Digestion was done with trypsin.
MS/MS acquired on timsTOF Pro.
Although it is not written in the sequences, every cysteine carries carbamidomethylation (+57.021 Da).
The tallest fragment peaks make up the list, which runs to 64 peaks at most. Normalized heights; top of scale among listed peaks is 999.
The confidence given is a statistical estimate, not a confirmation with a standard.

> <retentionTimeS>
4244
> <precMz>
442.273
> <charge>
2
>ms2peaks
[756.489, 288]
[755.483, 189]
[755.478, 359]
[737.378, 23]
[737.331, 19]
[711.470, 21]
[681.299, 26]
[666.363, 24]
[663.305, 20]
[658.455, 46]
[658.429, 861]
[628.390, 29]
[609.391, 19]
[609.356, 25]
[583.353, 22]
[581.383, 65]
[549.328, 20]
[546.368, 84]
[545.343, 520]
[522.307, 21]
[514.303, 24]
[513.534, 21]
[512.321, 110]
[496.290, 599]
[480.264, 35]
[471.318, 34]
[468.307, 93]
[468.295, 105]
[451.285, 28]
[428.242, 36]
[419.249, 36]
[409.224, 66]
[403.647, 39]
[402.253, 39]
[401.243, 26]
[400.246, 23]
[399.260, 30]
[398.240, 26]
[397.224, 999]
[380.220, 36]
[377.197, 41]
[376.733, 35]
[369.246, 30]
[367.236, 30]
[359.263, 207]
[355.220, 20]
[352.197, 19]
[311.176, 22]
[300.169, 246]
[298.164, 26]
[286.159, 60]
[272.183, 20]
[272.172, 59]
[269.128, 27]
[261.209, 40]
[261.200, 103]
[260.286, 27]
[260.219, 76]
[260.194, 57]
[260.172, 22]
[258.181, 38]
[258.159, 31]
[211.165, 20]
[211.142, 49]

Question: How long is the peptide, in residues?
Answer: A total of 8 residues.

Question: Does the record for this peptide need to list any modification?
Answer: The answer is no.

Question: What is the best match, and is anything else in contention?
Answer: GAPLWVLK (very strong, 99%)

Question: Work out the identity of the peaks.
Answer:
- y2, 260.194
- y3, 359.263
- int PLW, 397.224
- int PLWV, 496.290
- int LWVL, 512.321
- y4, 545.343
- y5, 658.429
- y6, 755.483

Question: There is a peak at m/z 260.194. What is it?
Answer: Peak at m/z 260.194, assigned y2: the last 2 residues (LK), charge 1+.